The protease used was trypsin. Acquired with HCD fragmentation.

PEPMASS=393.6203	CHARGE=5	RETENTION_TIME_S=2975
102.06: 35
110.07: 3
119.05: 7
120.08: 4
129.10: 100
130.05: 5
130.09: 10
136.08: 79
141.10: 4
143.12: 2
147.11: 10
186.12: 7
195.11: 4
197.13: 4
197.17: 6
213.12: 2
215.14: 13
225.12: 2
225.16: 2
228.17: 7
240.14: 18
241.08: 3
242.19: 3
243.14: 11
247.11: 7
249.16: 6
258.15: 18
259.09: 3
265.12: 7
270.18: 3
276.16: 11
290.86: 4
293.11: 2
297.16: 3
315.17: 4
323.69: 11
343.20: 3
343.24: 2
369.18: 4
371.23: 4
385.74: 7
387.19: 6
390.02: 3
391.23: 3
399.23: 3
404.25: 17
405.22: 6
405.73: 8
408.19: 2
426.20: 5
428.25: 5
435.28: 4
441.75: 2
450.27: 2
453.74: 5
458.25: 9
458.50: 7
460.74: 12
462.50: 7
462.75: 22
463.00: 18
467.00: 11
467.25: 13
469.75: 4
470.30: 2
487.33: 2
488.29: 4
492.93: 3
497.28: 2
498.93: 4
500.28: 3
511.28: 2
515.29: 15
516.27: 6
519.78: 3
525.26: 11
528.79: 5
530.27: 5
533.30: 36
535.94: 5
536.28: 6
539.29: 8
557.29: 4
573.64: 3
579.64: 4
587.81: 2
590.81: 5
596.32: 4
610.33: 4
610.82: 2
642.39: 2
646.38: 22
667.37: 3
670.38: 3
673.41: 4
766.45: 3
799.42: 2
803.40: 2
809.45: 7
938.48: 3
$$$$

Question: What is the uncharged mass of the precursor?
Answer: Subtract 1.00728 from the m/z and multiply the result by 5: 1963.065 Da.

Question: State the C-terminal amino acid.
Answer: It is lysine (K).

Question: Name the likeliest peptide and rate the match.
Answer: VKLEGKELEEYLEKEK
Chance of being right: 0.99

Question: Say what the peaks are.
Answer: 147.11 -> y1, 276.16 -> y2, 404.25 -> y3, 533.30 -> y4, 646.38 -> y5, 323.69 -> y5^2, 809.45 -> y6, 405.22 -> y6^2, 938.48 -> y7, 469.75 -> y7^2, 590.81 -> y9^2, 498.93 -> y12^3, 579.64 -> y14^3, 228.17 -> b2, 470.30 -> b4, 129.10 -> y1-H2O, 130.09 -> y1-NH3, 258.15 -> y2-H2O, 515.29 -> y4-H2O, 516.27 -> y4-NH3, 460.74 -> y7-H2O^2, 525.26 -> y8-H2O^2, 766.45 -> b7-H2O, 390.02 -> precursor-H2O^5, 297.16 -> int EGK-H2O, 315.17 -> int EGK, 369.18 -> int EKE-H2O, 371.23 -> int KLE, 387.19 -> int EKE, 428.25 -> int KLEG, 500.28 -> int KELE, 102.06 -> Imm-E, 136.08 -> Imm-Y

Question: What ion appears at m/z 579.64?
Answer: It is y14^3 at m/z 579.64: the last 14 residues (LEGKELEEYLEKEK), charge 3+.

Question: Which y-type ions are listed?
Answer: y1, y2, y3, y4, y5, y6, y7, y9, y12 and y14.

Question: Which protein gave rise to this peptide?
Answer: Cleavage and polyadenylation specificity factor subunit 2 (CPSF2, Q9P2I0), residues 385 to 400.